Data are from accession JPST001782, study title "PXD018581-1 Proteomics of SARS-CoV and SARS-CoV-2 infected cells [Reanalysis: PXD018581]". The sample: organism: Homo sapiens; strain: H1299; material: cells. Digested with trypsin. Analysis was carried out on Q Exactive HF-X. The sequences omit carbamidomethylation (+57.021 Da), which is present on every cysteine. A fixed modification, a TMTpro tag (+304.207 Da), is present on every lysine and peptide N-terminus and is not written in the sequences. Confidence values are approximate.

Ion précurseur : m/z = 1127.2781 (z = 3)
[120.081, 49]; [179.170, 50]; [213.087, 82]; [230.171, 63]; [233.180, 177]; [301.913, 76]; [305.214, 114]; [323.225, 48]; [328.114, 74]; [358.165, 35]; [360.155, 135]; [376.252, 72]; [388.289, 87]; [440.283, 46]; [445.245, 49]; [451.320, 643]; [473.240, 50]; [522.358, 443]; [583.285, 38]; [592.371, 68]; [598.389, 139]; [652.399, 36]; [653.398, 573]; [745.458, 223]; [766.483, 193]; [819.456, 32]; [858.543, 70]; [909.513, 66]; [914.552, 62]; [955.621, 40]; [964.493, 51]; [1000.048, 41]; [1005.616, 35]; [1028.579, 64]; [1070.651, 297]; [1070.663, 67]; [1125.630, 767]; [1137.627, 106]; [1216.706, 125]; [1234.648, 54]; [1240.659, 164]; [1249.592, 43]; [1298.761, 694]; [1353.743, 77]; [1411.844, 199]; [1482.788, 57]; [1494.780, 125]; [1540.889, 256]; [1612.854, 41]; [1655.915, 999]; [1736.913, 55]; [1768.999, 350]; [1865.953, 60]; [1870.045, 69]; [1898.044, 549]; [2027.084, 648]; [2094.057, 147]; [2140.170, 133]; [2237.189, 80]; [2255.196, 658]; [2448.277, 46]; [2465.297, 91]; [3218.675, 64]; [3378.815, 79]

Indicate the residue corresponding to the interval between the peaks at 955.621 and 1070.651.
Spacing 115.030 -> aspartate (D), residue mass 115.027.

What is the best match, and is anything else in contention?
AFKDIDIEDLEELDPDFIMAK 0.99

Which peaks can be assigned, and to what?
  451.320 y1
  522.358 y2
  653.398 y3
  766.483 y4
  1028.579 y6
  1125.630 y7
  1240.659 y8
  1353.743 y9
  1482.788 y10
  376.252 b1
  955.621 b3
  1070.651 b4
  592.371 b5 2+
  1298.761 b6
  1411.844 b7
  1540.889 b8
  1655.915 b9
  1768.999 b10
  1898.044 b11
  2027.084 b12
  2140.170 b13
  2255.196 b14
  819.456 b9-H2O 2+
  2237.189 b14-H2O
  1870.045 a11
  213.087 int(DP)
  328.114 int(DPD)
  360.155 int(PDF)
  473.240 int(PDFI)
  120.081 immonium F
  305.214 whole tag

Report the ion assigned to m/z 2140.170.
The identity of the m/z 2140.170 peak is b13: the first 13 residues (AFKDIDIEDLEEL), charge 1+.

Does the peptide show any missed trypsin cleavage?
The sequence shows 1: after K3.

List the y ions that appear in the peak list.
y1, y2, y3, y4, y6, y7, y8, y9 and y10.